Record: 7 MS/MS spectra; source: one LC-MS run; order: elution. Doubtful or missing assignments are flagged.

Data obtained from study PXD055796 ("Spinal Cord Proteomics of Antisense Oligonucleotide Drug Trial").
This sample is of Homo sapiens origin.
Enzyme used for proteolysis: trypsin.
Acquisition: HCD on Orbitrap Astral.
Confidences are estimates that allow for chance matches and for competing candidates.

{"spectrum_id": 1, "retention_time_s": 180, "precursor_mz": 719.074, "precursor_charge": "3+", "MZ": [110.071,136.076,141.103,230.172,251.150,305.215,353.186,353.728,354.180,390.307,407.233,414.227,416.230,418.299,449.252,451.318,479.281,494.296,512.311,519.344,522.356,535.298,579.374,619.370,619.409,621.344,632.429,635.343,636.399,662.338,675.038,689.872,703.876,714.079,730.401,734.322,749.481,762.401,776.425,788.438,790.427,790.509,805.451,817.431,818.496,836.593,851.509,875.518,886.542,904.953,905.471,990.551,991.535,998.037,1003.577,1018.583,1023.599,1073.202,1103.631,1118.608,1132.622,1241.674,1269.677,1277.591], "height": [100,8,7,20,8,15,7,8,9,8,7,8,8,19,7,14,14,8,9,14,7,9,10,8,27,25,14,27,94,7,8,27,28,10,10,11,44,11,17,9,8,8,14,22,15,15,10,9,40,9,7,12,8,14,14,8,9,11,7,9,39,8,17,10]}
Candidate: [TMTpro]-LTIGEGQQ[Deamidated]HHLGGAK[TMTpro]
Est. probability: 95%
Calculated monoisotopic mass: 2154.2042 Da
Matched intensity: 59%
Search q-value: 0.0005
Fragment assignments: 451.318 [y1] | 522.356 [y2] | 579.374 [y3] | 636.399 [y4] | 749.481 [y5] | 886.542 [y6] | 1023.599 [y7] | 512.311 [y7^2] | 762.401 [y12^2] | 418.299 [b1] | 519.344 [b2] | 632.429 [b3] | 818.496 [b5] | 875.518 [b6] | 1003.577 [b7] | 1132.622 [b8] | 1269.677 [b9] | 635.343 [b9^2] | 703.876 [b10^2] | 817.431 [b13^2] | 619.370 [y4-NH3] | 390.307 [a1] | 1241.674 [a9] | 251.150 [internal HL] | 110.071 [immonium H] | 305.215 [tag ion]

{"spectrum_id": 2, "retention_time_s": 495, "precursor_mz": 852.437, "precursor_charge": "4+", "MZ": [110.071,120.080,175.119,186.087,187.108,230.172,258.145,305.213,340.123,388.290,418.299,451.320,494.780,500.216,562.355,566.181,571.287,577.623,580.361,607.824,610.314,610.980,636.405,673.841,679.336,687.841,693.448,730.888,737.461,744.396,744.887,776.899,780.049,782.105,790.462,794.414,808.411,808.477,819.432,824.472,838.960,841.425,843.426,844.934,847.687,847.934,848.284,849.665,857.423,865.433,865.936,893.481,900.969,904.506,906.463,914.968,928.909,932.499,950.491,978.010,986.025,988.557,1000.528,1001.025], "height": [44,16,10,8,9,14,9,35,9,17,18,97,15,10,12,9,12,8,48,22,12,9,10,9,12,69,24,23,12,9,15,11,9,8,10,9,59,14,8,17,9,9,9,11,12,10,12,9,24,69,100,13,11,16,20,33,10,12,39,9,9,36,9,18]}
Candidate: not identified

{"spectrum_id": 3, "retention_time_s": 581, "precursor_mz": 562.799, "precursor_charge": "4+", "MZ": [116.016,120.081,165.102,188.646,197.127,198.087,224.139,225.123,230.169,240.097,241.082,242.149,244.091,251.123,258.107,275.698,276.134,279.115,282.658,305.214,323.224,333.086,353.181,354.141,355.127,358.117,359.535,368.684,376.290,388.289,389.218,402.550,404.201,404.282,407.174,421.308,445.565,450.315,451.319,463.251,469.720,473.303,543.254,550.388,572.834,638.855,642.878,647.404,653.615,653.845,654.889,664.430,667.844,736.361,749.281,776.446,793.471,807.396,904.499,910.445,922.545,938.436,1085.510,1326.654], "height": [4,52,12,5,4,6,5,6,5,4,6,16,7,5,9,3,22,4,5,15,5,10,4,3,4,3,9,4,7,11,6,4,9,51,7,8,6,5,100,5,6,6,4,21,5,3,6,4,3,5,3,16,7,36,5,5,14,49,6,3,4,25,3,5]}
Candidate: [TMTpro]-VC[Carbamidomethyl]GDAMFQLQENVK[TMTpro] via the M+1 peak
Est. probability: 99%
Calculated monoisotopic mass: 2246.1685 Da
Matched intensity: 73%
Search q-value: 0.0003
Fragment assignments: 451.319 [y1] | 550.388 [y2] | 275.698 [y2^2] | 664.430 [y3] | 793.471 [y4] | 404.282 [b1] | 736.361 [b4] | 807.396 [b5] | 938.436 [b6] | 1085.510 [b7] | 1326.654 [b9] | 647.404 [y3-NH3] | 776.446 [y4-NH3] | 904.499 [y5-NH3] | 572.834 [y7-H2O^2] | 376.290 [a1] | 910.445 [a6] | 240.097 [internal QE-H2O] | 242.149 [internal QL] | 244.091 [internal EN] | 251.123 [internal MF-CO] | 258.107 [internal QE] | 276.134 [internal FQ] | 279.115 [internal MF] | 333.086 [internal C[Carbamidomethyl]GD] | 389.218 [internal FQL] | 407.174 [internal MFQ] | 120.081 [immonium F] | 305.214 [tag ion]

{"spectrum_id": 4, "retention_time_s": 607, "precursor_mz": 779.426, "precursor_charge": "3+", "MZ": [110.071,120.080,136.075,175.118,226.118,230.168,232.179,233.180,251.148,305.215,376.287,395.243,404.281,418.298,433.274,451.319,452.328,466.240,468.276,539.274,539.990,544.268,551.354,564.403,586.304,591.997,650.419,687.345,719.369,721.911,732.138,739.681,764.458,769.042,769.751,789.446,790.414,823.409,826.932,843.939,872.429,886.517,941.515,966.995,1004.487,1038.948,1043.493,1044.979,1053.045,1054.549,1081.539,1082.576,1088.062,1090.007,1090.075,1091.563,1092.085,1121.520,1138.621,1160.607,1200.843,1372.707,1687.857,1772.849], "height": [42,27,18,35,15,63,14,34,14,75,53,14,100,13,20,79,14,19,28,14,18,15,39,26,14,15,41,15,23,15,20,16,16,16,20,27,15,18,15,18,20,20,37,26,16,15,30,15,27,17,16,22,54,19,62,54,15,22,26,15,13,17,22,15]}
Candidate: [TMTpro]-VFVGGLSPDTSEEQIK[TMTpro] + a sodium ion in place of a proton (+21.982 Da) (site open)
Est. probability: 90%
Fragment assignments: 451.319 [y1] | 564.403 [y2] | 1160.607 [y7] | 1372.707 [y9] | 843.939 [y13^2] | 966.995 [y15^2] | 404.281 [b1] | 551.354 [b2] | 650.419 [b3] | 764.458 [b5] | 1772.849 [b14] | 376.287 [a1] | 120.080 [immonium F] | 305.215 [tag ion]

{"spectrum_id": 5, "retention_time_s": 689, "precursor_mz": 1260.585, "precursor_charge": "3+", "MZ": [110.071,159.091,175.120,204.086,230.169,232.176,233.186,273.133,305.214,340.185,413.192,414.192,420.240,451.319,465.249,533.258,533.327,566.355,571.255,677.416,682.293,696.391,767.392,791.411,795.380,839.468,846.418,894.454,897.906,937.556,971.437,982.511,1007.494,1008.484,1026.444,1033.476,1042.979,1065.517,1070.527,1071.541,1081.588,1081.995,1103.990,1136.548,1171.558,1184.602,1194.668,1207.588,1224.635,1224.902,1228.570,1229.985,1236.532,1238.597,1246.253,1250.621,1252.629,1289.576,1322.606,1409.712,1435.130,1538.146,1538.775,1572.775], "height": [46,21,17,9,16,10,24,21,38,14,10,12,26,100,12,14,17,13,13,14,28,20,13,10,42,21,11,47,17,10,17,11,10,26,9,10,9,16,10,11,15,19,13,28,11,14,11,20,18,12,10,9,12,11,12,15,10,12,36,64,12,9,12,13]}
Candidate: [TMTpro]-C[Carbamidomethyl]C[Carbamidomethyl]GLVNGAADWGNN[Deamidated]FQHYPELC[Carbamidomethyl]AC[Carbamidomethyl]LDK[TMTpro] via the M+1 peak
Est. probability: 45%
Lower-ranked matches: [TMTpro]-C[Carbamidomethyl]C[Carbamidomethyl]GLVNGAADWGN[Deamidated]NFQHYPELC[Carbamidomethyl]AC[Carbamidomethyl]LDK[TMTpro] via the M+1 peak 40%; another sequence or form 15%
Fragment assignments for the leading candidate: 451.319 [y1] | 566.355 [y2] | 839.468 [y4] | 420.240 [y4^2] | 1070.527 [y6] | 1409.712 [y9] | 1572.775 [y10] | 465.249 [b1] | 682.293 [b3] | 795.380 [b4] | 894.454 [b5] | 1008.484 [b6] | 1065.517 [b7] | 1136.548 [b8] | 1207.588 [b9] | 1322.606 [b10] | 1103.990 [b17^2] | 1435.130 [b22^2] | 846.418 [y11-H2O^2] | 1289.576 [b20-H2O^2] | 767.392 [a4] | 340.185 [internal PEL] | 413.192 [internal FQH] | 571.255 [internal PELC[Carbamidomethyl]A] | 110.071 [immonium H] | 159.091 [immonium W] | 305.214 [tag ion]

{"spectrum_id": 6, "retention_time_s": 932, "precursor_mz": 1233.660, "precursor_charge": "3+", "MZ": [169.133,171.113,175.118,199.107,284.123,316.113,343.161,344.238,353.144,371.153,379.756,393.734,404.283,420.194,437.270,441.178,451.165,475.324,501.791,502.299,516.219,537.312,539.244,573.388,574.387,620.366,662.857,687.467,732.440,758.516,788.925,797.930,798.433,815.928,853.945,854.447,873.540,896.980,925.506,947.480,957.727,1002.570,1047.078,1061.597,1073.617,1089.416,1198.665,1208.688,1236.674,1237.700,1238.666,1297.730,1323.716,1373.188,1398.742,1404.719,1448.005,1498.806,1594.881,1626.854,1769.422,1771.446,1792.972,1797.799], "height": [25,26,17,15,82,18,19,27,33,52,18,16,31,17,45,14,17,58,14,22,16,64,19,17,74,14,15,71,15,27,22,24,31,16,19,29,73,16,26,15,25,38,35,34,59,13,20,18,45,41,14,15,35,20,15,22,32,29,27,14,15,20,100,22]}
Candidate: [TMTpro]-VAVIADEAYSPADSVLPTPVAEHSLELMLLSR via the M+1 peak
Est. probability: 99%
Calculated monoisotopic mass: 3696.9609 Da
Matched intensity: 57%
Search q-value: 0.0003
Fragment assignments: 175.118 [y1] | 732.440 [y6] | 1061.597 [y9] | 1198.665 [y10] | 1398.742 [y12] | 1594.881 [y14] | 797.930 [y14^2] | 1792.972 [y16] | 896.980 [y16^2] | 404.283 [b1] | 475.324 [b2] | 574.387 [b3] | 687.467 [b4] | 758.516 [b5] | 873.540 [b6] | 1002.570 [b7] | 1073.617 [b8] | 1236.674 [b9] | 1323.716 [b10] | 788.925 [y14-H2O^2] | 1404.719 [y26-NH3^2] | 1208.688 [a9] | 171.113 [internal AV] | 199.107 [internal PT] | 284.123 [internal PAD] | 316.113 [internal ADE] | 371.153 [internal SPAD] | 798.433 [y14^2 iso1]

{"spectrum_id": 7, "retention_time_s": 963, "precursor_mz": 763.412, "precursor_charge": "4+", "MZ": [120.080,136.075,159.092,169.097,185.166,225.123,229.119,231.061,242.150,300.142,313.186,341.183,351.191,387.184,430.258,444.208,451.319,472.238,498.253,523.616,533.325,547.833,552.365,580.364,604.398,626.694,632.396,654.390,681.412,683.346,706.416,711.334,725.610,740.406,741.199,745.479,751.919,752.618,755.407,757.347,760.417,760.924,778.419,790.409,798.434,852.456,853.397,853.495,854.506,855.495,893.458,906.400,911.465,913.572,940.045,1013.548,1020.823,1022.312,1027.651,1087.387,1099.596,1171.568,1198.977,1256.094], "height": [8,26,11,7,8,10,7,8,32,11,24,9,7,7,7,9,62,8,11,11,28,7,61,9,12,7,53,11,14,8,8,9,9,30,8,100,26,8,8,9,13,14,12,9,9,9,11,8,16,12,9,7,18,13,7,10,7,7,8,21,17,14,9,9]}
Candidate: [TMTpro]-VEVLPALTDNYMYLVIDDETK[TMTpro] via the M+1 peak
Est. probability: 90%
Calculated monoisotopic mass: 3048.6226 Da
Matched intensity: 46%
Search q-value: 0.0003
Fragment assignments: 451.319 [y1] | 552.365 [y2] | 681.412 [y3] | 911.465 [y5] | 533.325 [b2] | 632.396 [b3] | 745.479 [b4] | 913.572 [b6] | 778.419 [y4-H2O] | 893.458 [y5-H2O] | 604.398 [a3] | 169.097 [internal PA] | 229.119 [internal EV] | 231.061 [internal DD] | 444.208 [internal LTDN] | 498.253 [internal PALTD] | 136.075 [immonium Y]